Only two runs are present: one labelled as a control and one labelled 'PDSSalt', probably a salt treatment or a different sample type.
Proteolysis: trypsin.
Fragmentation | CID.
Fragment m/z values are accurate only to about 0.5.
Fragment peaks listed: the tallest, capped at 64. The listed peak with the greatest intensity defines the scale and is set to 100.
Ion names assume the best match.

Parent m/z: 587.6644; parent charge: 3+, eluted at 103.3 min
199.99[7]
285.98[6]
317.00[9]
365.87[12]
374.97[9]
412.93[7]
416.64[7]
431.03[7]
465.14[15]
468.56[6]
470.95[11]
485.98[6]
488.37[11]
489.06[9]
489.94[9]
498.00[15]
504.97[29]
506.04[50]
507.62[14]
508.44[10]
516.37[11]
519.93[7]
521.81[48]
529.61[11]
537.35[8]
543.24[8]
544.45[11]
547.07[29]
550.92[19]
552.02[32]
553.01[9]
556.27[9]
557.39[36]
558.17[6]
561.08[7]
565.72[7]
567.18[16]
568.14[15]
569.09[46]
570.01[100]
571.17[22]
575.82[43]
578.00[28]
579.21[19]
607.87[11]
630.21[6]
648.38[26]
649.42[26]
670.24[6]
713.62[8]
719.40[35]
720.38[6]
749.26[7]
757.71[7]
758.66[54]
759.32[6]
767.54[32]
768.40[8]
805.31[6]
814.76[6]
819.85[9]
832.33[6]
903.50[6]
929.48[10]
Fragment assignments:
317.00	y3 +GLK
547.07	y5 +TE
648.38	y6 +T
719.40	y7 +A
832.33	y8 +I
903.50	y9 +A
516.37	y10++ +Q
767.54	y14++
929.48	b8
465.14	b8++
521.81	b9++ +I
557.39	b10++ +A
607.87	b11++ +T
720.38	y7 iso1
Rank 1: NLFELIQAIATTEGLK, probability 99%
Modifications: none
Chemical formula: C80H133N19O25
Monoisotopic mass: 1759.9720 Da
Explained intensity: 26%
Bond coverage: 8 of 15
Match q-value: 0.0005
Observed mass: 1759.971 Da
Residues the ladder does not order: N1-L2, F3-I6, T12-E13, G14-K16